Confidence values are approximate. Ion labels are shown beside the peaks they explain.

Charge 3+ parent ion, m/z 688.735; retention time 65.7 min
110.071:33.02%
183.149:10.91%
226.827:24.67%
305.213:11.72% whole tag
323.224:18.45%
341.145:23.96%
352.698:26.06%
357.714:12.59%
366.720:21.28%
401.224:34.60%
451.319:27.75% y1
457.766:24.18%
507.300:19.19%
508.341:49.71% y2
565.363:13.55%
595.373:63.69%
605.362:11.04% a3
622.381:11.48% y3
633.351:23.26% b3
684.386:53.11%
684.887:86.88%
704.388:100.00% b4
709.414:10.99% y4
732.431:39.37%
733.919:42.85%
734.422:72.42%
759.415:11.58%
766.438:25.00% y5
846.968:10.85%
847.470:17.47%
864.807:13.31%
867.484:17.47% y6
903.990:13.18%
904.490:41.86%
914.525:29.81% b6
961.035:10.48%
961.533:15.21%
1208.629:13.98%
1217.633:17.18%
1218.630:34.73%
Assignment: [TMTpro]-EAQAPIVAITGSNGK[TMTpro]
How sure: 99%
Modifications: a TMTpro tag on the N-terminus and a TMTpro tag on K15
Explained intensity: 28%
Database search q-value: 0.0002

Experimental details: enzyme=trypsin. Mass spectrometer: Orbitrap Fusion Lumos.